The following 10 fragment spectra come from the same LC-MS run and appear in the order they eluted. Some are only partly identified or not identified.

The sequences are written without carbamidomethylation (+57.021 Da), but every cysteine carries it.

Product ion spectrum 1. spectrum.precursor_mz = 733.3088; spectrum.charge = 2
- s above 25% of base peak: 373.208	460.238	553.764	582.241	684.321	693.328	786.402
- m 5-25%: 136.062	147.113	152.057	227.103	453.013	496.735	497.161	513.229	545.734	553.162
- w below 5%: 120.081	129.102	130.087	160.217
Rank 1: FNGGHS(ph)PTQSPEK - 99%
PTMs: phosphorylation on S6
Chemical formula: C59H89N18O24P
Precursor mass error: -0.3 ppm
Intensity explained: 77%
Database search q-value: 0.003
Source protein: CD2-associated protein (Cd2ap, Q9JLQ0)
Position in protein: 505-517
Peak assignments: [(147.113, "y1"), (373.208, "y3"), (460.238, "y4"), (786.402, "y7"), (545.734, "y9++"), (513.229, "b5"), (129.102, "y1-H2O"), (130.087, "y1-NH3"), (553.764, "y11-H3PO4++"), (582.241, "b6-H3PO4"), (684.321, "p-H3PO4++"), (227.103, "PE internal"), (120.081, "immonium F")]

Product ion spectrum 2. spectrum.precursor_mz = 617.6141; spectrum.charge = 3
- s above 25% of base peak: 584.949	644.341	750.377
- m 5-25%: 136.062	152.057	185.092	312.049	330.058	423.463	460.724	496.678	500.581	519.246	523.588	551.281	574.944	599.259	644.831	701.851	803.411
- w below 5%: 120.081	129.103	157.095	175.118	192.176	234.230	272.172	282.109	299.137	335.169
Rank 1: SPS(ph)PDSVASRPQSSPGSK - 75%; S(ph)PSPDSVASRPQSSPGSK - 10%
The site of the modification is ambiguous.
Source protein: Apoptotic chromatin condensation inducer in the nucleus (Acin1, Q9JIX8)
Position in protein: 593-610
Peak assignments under the best match: [(551.281, "y11++"), (644.341, "y13++"), (701.851, "y14++"), (750.377, "y15++"), (185.092, "b2"), (129.103, "y1-H2O"), (157.095, "a2"), (584.949, "p-H3PO4+++")]

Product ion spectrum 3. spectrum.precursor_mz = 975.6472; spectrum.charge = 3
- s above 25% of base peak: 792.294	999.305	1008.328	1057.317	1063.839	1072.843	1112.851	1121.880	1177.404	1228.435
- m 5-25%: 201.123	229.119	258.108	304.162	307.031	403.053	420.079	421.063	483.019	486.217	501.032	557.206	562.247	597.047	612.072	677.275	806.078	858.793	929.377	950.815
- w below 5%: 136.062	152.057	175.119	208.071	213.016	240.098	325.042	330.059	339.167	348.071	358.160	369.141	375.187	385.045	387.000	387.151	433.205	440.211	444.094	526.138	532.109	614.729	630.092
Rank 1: VEEQVEDS(ph)DDEEDDDS(ph)HDDEEER - 99%
PTMs: phosphorylation on S8 and phosphorylation on S16
Chemical formula: C105H155N29O65P2
Precursor mass error: +0.3 ppm
Intensity explained: 21%
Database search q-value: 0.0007
Source protein: RNA-binding protein 28 (Rbm28, Q8CGC6)
Position in protein: 224-246
Peak assignments: [(175.119, "y1"), (304.162, "y2"), (433.205, "y3"), (562.247, "y4"), (677.275, "y5"), (792.294, "y6"), (229.119, "b2"), (358.160, "b3"), (486.217, "b4"), (557.206, "y9-H3PO4++"), (1228.435, "y10-H3PO4"), (614.729, "y10-H3PO4++"), (858.793, "y14-H3PO4++"), (1057.317, "y17-H3PO4++"), (201.123, "a2"), (369.141, "EEQ-H2O internal"), (387.151, "EEQ internal")]

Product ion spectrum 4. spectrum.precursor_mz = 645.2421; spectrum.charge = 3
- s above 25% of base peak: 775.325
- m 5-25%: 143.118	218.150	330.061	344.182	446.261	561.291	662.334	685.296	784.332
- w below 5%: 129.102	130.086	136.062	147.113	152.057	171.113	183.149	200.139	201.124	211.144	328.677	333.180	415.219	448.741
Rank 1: AVES(ph)T(ph)DEDHQTDLDAK - 95%
PTMs: phosphorylation on S4 and phosphorylation on T5
Chemical formula: C71H114N20O39P2
Precursor mass error: +0.9 ppm
Intensity explained: 36%
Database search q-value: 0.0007
Source protein: HIRA-interacting protein 3 (Hirip3, Q8BLH7)
Position in protein: 131-146
Peak assignments: [(147.113, "y1"), (218.150, "y2"), (333.180, "y3"), (446.261, "y4"), (561.291, "y5"), (662.334, "y6"), (171.113, "b2"), (129.102, "y1-H2O"), (130.086, "y1-NH3"), (200.139, "y2-H2O"), (201.124, "y2-NH3"), (685.296, "y12-H3PO4++"), (143.118, "a2")]

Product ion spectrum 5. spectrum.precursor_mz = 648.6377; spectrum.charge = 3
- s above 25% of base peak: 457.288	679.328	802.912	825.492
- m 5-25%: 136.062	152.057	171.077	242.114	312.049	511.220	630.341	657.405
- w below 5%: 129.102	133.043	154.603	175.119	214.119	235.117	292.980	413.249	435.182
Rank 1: (ac)-AGACGKPHMS(ph)PASLPGKR - 90%
PTMs: acetylation on the N-terminus and phosphorylation on S10
Chemical formula: C78H131N26O26PS2
Precursor mass error: +0.3 ppm
Intensity explained: 87%
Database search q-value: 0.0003
Source protein: Ribosome biogenesis protein BOP1 (Bop1, P97452)
Position in protein: 2-19
Peak assignments: [(175.119, "y1"), (457.288, "y4"), (657.405, "y6"), (825.492, "y8"), (413.249, "y8++"), (679.328, "y12++"), (171.077, "b2"), (242.114, "b3"), (630.341, "y12-H3PO4++"), (802.912, "y15-H3PO4++"), (511.220, "b10-H3PO4++"), (214.119, "a3"), (235.117, "PH internal"), (133.043, "immonium C(cam)")]

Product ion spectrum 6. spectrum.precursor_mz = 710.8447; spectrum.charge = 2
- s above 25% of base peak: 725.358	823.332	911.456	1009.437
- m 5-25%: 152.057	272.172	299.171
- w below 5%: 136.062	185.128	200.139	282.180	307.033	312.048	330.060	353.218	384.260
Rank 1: LANISVPASES(ph)PR - 75%; LANISVPAS(ph)ESPR - 15%
The site of the modification is ambiguous.
Source protein: 182 kDa tankyrase-1-binding protein (Tnks1bp1, P58871)
Position in protein: 290-302
Peak assignments under the best match: [(272.172, "y2"), (823.332, "y7"), (1009.437, "y9"), (185.128, "b2"), (299.171, "b3"), (725.358, "y7-H3PO4"), (911.456, "y9-H3PO4")]

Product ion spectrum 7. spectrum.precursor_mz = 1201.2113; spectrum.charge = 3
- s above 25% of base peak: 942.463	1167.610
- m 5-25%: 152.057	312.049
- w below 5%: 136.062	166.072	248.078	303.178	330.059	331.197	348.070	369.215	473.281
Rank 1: GPSPLVTM(ox)TPAVPAVT(ph)PVDEESSDGEPDQEAVQR - 25%; GPSPLVTM(ox)TPAVPAVTPVDEESS(ph)DGEPDQEAVQR - 20%; GPSPLVTM(ox)TPAVPAVTPVDEES(ph)SDGEPDQEAVQR - 15%
The site of the modification is ambiguous.
Peak assignments under the best match: [(303.178, "y2"), (473.281, "y4"), (942.463, "y8"), (1167.610, "b12"), (369.215, "TPAV internal")]

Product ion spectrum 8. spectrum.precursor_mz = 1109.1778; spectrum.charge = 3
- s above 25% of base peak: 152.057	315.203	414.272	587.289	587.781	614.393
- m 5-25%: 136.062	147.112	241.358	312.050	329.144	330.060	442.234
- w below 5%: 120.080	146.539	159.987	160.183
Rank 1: AEQIEDINNTGTESASEEGDDS(ph)LLITVVPAK - 35%; AEQIEDINNTGTESAS(ph)EEGDDSLLITVVPAK - 10%; AEQIEDINNTGTES(ph)ASEEGDDSLLITVVPAK - 10%
The site of the modification is ambiguous.
Peak assignments under the best match: [(147.112, "y1"), (315.203, "y3"), (414.272, "y4"), (614.393, "y6"), (329.144, "b3"), (442.234, "b4")]

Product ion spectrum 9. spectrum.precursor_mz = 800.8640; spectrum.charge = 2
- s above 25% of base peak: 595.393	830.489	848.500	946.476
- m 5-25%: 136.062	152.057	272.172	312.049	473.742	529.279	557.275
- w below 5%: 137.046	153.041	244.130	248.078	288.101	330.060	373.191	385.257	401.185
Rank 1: GVSMS(ph)LPSS(ph)PLLPR - 65%; GVSMS(ph)LPS(ph)SPLLPR - 10%; GVS(ph)MSLPSS(ph)PLLPR - 10%
The site of the modification is ambiguous.
Source protein: Protein TANC1 (Tanc1, Q0VGY8)
Position in protein: 56-69
Peak assignments under the best match: [(272.172, "y2"), (385.257, "y3"), (595.393, "y5"), (946.476, "y8"), (473.742, "y8++"), (244.130, "b3"), (848.500, "y8-H3PO4"), (557.275, "b6-H3PO4")]

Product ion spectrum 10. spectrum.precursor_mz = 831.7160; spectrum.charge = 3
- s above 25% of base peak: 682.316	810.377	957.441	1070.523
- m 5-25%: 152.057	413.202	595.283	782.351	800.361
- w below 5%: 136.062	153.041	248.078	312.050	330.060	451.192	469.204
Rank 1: SGS(ph)PGTPAYPLSDLLFQSYQER - 45%; SGSPGT(ph)PAYPLSDLLFQSYQER - 25%; S(ph)GSPGTPAYPLSDLLFQSYQER - 15%
The site of the modification is ambiguous.
Source protein: Coiled-coil domain-containing protein 97 (Ccdc97, Q9DBT3)
Position in protein: 210-231
Peak assignments under the best match: [(595.283, "y4"), (682.316, "y5"), (810.377, "y6"), (957.441, "y7"), (1070.523, "y8"), (469.204, "b6-H3PO4"), (800.361, "b9-H3PO4"), (413.202, "PLSD internal")]

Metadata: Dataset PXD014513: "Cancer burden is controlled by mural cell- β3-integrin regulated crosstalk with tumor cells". Organism(s): Mus musculus. The study asks how beta3-integrin on mural cells (pericytes) controls paracrine crosstalk with tumor cells. Phosphoproteomes were compared between wild-type and beta3-integrin-null pericytes, and between B16F0 melanoma cells treated for 24 hours with conditioned medium from wild-type or beta3-integrin-null pericytes. Lysis in 8 M urea, dilution to 2 M with HEPES, trypsin digestion, Oasis-HLB desalting, TiO2 phosphopeptide enrichment; LC-MS/MS on Q Exactive Plus. Conditions of this sample: extract: TiO2 phosphopeptide enrichment. The proteins were cleaved with trypsin. Mass spectrometer used: Q Exactive Plus.